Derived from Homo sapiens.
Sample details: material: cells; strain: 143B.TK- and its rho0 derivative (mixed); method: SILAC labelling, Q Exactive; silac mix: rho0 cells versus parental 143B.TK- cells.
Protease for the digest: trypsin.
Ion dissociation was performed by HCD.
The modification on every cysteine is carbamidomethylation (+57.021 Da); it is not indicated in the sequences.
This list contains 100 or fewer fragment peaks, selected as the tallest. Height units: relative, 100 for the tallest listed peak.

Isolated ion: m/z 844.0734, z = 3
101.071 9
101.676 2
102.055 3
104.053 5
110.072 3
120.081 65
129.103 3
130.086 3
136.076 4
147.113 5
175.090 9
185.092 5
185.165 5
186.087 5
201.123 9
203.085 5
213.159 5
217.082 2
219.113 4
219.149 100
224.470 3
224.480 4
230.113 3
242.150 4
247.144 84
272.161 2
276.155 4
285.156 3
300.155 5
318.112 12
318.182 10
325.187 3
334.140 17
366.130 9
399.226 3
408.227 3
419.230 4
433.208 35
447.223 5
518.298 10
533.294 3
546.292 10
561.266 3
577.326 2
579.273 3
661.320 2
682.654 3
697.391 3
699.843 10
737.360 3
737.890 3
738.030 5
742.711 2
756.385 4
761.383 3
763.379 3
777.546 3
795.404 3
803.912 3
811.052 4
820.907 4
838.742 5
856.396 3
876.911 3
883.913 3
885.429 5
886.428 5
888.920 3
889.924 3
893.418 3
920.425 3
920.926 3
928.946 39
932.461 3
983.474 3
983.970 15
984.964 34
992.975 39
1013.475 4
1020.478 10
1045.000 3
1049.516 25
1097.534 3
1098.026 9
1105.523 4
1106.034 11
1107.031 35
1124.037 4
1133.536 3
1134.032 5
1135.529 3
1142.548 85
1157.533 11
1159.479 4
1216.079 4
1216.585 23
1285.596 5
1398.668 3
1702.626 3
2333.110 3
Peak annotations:
* 147.113 = y1 +K
* 276.155 = y2 +E
* 533.294 = y5 +SGL
* 1020.478 = y9
* 1157.533 = y10 +H
* 579.273 = y10++
* 1285.596 = y11 +Q
* 1398.668 = y12 +L
* 699.843 = y12++
* 756.385 = y13++ +I
* 820.907 = y14++ +E
* 885.429 = y15++ +E
* 928.946 = y16++ +S
* 992.975 = y17++ +Q
* 1049.516 = y18++ +I
* 1107.031 = y19++ +D
* 1142.548 = y20++ +A
* 1216.079 = y21++ +F
* 811.052 = y21+++
* 247.144 = b2 +VF
* 318.182 = b3 +A
* 433.208 = b4 +D
* 546.292 = b5 +I
* 761.383 = b7 +QS
* 129.103 = y1-H2O
* 130.086 = y1-NH3
* 876.911 = y15-NH3++
* 920.425 = y16-NH3++
* 983.970 = y17-H2O++
* 1098.026 = y19-H2O++
* 1133.536 = y20-H2O++
* 1134.032 = y20-NH3++
* 219.149 = a2
* 518.298 = a5
* 217.082 = int SE
* 219.113 = int FA
* 242.150 = int IQ
* 300.155 = int ADI
* 334.140 = int FAD
* 447.223 = int FADI
* 101.071 = immonium Q
* 102.055 = immonium E
* 104.053 = immonium M
* 110.072 = immonium H
* 120.081 = immonium F
* 920.926 = y16-NH3++ M+1
Peptide matches:
1. VFADIQSEEILQHNQNMSGLEK (0.90)
Formula: C108H172N30O38S
Monoisotopic mass: 2529.2170 Da
Error: -7.3 ppm
Backbone bonds with an ion: 16 of 21
Organism: Homo sapiens
Stretches of unproven order: N14-M17, S18-L20